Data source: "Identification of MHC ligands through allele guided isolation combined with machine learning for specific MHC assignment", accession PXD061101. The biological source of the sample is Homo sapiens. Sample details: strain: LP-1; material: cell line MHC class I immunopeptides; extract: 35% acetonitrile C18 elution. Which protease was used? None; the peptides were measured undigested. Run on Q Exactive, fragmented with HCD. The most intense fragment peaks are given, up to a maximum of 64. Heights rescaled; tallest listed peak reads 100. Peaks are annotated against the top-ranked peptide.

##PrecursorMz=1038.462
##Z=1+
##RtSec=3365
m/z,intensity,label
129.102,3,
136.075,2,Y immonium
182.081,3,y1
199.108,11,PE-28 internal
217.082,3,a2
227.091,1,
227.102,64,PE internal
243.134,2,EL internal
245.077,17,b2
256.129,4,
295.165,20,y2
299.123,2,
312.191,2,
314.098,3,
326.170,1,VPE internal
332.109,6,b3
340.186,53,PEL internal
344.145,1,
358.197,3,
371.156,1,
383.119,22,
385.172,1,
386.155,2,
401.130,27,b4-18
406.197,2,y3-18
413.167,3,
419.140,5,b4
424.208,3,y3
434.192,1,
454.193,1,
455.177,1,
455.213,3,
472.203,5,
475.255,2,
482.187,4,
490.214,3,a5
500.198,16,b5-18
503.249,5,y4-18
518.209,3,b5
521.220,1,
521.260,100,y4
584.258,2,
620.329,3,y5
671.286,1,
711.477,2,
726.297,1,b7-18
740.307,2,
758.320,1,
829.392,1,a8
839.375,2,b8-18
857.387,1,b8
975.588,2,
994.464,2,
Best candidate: DESSVPELY (confidence 0.99)
Formula: C45H67N9O19; Bond coverage: 7 of 8; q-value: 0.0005; Stretches of unproven order: D1-E2